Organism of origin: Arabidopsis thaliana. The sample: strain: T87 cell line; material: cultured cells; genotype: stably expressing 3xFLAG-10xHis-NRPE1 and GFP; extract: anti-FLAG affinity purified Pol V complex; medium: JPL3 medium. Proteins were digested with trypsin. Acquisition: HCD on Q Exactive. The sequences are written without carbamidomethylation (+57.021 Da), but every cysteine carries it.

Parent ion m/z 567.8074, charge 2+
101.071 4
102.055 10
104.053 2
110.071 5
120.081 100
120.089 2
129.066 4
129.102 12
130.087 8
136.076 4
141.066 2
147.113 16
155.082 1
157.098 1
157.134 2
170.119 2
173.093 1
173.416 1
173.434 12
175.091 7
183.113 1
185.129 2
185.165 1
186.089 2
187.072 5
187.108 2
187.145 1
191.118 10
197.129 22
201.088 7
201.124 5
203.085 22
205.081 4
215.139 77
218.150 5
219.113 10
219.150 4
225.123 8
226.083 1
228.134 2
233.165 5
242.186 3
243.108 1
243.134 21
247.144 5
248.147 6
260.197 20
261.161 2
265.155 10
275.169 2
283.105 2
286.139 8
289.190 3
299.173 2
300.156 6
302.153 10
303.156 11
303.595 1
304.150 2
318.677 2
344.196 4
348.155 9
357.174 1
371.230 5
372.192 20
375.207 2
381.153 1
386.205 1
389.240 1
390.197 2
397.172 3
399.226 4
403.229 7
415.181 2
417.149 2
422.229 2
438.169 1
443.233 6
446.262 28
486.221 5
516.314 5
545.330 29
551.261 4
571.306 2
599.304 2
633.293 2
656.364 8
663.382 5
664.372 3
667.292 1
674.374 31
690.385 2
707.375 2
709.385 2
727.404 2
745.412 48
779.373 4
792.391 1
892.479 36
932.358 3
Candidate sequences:
  ELFAEVGELK (near certain)
Modified residues: none | Formula: C52H83N11O17 | Precursor error: +3.0 ppm | Bond coverage: 8 of 9 | Neutral mass: 1133.600 Da | Residues whose order the peaks leave open: E1-L2
Labelled peaks: 147.113: y(1), 260.197: y(2), 389.240: y(3), 446.262: y(4), 545.330: y(5), 674.374: y(6), 745.412: y(7), 892.479: y(8), 243.134: b(2), 129.102: y(1)-H2O, 130.087: y(1)-NH3, 242.186: y(2)-H2O, 371.230: y(3)-H2O, 656.364: y(6)-H2O, 727.404: y(7)-H2O, 225.123: b(2)-H2O, 372.192: b(3)-H2O, 443.233: b(4)-H2O, 102.055: a(1), 215.139: a(2), 157.098: internal VG, 173.093: internal AE-CO, 187.072: internal GE, 191.118: internal FA-CO, 201.088: internal AE, 219.113: internal FA, 233.165: internal LF-CO, 261.161: internal LF, 286.139: internal EVG, 300.156: internal AEV, 348.155: internal FAE, 399.226: internal VGEL, 415.181: internal EVGE, 120.081: imm. F